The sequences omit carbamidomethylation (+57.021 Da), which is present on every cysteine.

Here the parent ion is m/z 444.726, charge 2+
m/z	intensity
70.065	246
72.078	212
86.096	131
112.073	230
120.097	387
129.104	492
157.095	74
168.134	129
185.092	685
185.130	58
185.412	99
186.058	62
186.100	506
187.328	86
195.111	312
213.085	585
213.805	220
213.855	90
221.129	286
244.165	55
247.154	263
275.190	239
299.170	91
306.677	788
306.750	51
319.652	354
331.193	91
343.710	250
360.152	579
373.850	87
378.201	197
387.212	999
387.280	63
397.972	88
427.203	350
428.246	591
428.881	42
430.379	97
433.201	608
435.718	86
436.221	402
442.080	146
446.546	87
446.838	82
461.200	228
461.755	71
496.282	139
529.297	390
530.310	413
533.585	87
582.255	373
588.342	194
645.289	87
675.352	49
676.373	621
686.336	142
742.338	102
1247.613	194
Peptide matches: {"DPFTPSPK": "99%"}
PTMs: none
Formula: C41H61N9O13
Calculated monoisotopic mass: 887.4389 Da
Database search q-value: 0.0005
Stretches of unproven order: none
Peak identities: y(7)²⁺ = 387.212; a(2) = 185.092; y(6) = 676.373; y(4) = 428.246; b(2) = 213.085; b(3) = 360.152; p-NH3²⁺ = 436.221; y(5) = 529.297; immonium P = 70.065; b(4) = 461.200; y(7)-H2O²⁺ = 378.201; b(7) = 742.338; y(3) = 331.193; b(6) = 645.289; p-H2O²⁺ = 435.718; y(2) = 244.165

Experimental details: For digestion, trypsin was used. Fragment ions were generated by CID.